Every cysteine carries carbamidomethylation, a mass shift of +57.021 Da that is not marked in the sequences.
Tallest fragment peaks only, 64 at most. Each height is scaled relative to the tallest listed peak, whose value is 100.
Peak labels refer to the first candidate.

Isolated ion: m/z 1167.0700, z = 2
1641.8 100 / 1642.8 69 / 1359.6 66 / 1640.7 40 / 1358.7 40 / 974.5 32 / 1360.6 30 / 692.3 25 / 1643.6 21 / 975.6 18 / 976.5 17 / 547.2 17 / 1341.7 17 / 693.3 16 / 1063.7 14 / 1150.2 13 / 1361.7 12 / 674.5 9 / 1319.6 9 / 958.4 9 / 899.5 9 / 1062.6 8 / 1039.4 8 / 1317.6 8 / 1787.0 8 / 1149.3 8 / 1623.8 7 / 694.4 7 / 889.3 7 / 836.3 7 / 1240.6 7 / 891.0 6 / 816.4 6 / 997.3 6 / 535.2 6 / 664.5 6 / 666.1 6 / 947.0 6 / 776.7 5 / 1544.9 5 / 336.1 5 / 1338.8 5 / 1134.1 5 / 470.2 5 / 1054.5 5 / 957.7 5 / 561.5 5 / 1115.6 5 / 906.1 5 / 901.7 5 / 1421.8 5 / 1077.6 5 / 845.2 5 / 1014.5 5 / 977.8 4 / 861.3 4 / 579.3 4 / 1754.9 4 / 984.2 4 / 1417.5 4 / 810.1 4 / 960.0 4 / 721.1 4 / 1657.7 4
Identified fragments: 547.2 y5, 836.3 y8 +SSD, 1358.7 y13, 1544.9 y15 +GQ[Deamidated], 1641.8 y16 +P, 1754.9 y17 +I, 579.3 b5, 692.3 b6 +I, 1787.0 b17, 1623.8 y16-H2O, 561.5 b5-H2O, 674.5 b6-H2O, 958.4 b9-NH3, 1054.5 b10-H2O, 664.5 a6, 1341.7 y13-NH3 or a13, 1642.8 y16 iso1
Peptide candidates:
  TGKEYIPGQ[Deamidated]PPLSQSSDSSPTR | 0.70
  TGKEYIPGQPPLSQ[Deamidated]SSDSSPTR | 0.15
The fragments leave the site open.
Source protein: Bifunctional glutamate/proline--tRNA ligase (EPRS1, P07814)
Neutral mass: 2332.125 Da

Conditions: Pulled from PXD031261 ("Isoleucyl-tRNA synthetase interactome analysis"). Organism(s): Homo sapiens. Conditions of this sample: strain: HEK293T; material: cells (anti-Flag affinity purification eluate); treatment: bait: Flag-tagged IARS1 construct; extract: anti-Flag immunoprecipitation, in-gel trypsin digest. The digest was prepared with trypsin. Spectra from Orbitrap Fusion Lumos. The fragment scans are low resolution (about ±0.5 m/z).